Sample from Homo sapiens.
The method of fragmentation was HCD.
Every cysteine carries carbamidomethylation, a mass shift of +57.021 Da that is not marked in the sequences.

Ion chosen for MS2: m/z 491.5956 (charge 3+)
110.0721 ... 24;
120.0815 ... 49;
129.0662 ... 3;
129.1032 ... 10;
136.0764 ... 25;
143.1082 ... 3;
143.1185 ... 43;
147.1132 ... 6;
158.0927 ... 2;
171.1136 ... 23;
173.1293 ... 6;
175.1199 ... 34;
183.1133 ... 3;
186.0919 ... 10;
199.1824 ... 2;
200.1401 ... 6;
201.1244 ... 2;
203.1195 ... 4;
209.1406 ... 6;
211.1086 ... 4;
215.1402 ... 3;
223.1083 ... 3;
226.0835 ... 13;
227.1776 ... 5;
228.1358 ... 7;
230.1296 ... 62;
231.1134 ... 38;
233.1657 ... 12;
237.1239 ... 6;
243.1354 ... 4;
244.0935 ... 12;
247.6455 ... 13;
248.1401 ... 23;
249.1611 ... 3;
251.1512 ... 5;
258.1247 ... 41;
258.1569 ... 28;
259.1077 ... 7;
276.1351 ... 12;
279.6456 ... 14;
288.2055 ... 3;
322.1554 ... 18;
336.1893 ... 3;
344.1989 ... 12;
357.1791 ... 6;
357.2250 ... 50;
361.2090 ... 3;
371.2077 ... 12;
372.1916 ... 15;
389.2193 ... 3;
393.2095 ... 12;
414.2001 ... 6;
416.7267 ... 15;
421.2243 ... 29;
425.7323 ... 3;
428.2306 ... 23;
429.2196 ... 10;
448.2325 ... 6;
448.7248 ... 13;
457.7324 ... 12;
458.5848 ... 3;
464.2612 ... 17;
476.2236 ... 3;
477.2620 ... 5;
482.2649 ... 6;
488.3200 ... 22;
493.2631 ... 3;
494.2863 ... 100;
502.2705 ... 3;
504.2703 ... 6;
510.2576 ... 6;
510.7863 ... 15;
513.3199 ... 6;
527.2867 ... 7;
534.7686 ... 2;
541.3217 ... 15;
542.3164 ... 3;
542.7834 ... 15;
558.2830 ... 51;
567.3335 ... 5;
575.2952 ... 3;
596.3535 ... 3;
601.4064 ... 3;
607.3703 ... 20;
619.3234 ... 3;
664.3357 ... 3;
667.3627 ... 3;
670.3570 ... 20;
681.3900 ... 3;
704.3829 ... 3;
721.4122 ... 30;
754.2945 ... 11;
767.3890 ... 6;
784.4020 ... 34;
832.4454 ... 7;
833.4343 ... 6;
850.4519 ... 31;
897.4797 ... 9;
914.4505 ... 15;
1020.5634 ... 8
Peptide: QFIGIENIHVM[Oxidation]R [0.99]
Mods: oxidation on M11
Chemical formula: C65H105N19O18S
Monoisotopic mass: 1471.7606 Da
Explained intensity: 62%
Bond coverage: 9 of 11
Protein match: Phosphatidylinositol-3-phosphate phosphatase MTMR7 (MTMR7, Q9Y216)
Measured neutral mass: 1471.765 Da
Labelled peaks: 175.12 [y1]; 322.16 [y2]; 421.22 [y3]; 558.28 [y4]; 279.65 [y4²⁺]; 336.19 [y5²⁺]; 393.21 [y6²⁺]; 914.45 [y7]; 457.73 [y7²⁺]; 542.78 [y9²⁺]; 276.14 [b2]; 389.22 [b3]; 158.09 [y1-NH3]; 258.16 [y2-CH4SO]; 357.23 [y3-CH4SO]; 494.29 [y4-CH4SO]; 247.65 [y4-CH4SO²⁺]; 607.37 [y5-CH4SO]; 721.41 [y6-CH4SO]; 361.21 [y6-CH4SO²⁺]; 850.45 [y7-CH4SO]; 425.73 [y7-CH4SO²⁺]; 448.72 [y7-H2O²⁺]; 1020.56 [y9-CH4SO]; 510.79 [y9-CH4SO²⁺]; 258.12 [b2-H2O]; 259.11 [b2-NH3]; 371.21 [b3-H2O]; 372.19 [b3-NH3]; 428.23 [b4-H2O]; 429.22 [b4-NH3]; 670.36 [b6-H2O]; 784.40 [b7-H2O]; 897.48 [b8-H2O]; 248.14 [a2]; 357.18 [internal-IEN]; 414.20 [internal-GIEN]; 464.26 [internal-NIHV]; 110.07 [imm(H)]; 120.08 [imm(F)]